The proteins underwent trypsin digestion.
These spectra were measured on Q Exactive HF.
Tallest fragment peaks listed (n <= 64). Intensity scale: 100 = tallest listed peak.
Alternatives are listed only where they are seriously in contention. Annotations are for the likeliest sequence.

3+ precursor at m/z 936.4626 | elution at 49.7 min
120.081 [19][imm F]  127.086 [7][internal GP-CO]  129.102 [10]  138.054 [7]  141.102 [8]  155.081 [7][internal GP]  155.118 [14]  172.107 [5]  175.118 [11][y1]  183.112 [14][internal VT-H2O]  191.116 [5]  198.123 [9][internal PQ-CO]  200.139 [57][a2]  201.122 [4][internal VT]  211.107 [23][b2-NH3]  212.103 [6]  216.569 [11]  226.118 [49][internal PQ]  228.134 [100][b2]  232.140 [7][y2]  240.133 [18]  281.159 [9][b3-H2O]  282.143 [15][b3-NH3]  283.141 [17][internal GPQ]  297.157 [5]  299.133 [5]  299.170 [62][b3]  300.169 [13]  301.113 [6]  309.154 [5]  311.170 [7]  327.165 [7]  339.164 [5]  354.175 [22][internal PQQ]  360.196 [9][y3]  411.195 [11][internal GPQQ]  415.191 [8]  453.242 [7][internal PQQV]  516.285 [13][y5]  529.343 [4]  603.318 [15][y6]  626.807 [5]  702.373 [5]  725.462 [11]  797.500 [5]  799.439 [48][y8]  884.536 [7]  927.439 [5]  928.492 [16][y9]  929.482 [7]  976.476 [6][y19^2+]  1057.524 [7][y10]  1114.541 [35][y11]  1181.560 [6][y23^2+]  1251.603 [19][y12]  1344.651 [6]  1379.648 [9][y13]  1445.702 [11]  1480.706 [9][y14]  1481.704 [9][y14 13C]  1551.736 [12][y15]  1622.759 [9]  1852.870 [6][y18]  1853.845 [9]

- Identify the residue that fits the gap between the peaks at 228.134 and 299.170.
  The residue matching the gap of 71.036 is alanine (A), residue mass 71.037.

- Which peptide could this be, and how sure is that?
  NLAFGPQQVTEAATQHGEEPVSGVQGR (confident)

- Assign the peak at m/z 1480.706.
  That peak, m/z 1480.706, is y14: the last 14 residues (TQHGEEPVSGVQGR), charge 1+.

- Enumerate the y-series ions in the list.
  y1, y2, y3, y5, y6, y8, y9, y10, y11, y12, y13, y14, y15, y18, y19 and y23.

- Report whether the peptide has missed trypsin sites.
  No missed sites.

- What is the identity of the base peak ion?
  The peak at m/z 228.134 comes from b2, that is, the first 2 residues (NL), charge 1+.